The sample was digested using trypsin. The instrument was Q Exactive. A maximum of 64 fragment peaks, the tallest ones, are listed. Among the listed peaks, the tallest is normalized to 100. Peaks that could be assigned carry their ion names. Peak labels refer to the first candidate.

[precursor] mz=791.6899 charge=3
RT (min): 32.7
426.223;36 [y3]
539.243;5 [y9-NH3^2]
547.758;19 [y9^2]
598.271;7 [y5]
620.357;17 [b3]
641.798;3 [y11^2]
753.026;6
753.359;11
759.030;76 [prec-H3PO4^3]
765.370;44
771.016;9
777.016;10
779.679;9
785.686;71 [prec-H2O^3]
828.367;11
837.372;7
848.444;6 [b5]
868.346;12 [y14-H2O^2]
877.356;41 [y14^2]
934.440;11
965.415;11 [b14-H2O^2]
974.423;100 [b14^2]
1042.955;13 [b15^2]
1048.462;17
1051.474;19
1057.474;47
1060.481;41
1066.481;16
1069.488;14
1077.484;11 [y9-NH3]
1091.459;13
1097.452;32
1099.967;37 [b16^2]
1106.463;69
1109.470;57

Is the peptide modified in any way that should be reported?
Yes, report a TMTpro tag on the N-terminus and phosphorylation on Y6.

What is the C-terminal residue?
R (arginine).

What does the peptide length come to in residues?
Residues: 17.

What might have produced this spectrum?
(+304.21)-SLDNNY(+79.97)STPNERGDHNR
Est. probability: 0.95

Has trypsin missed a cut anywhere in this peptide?
1 left uncut: after R12.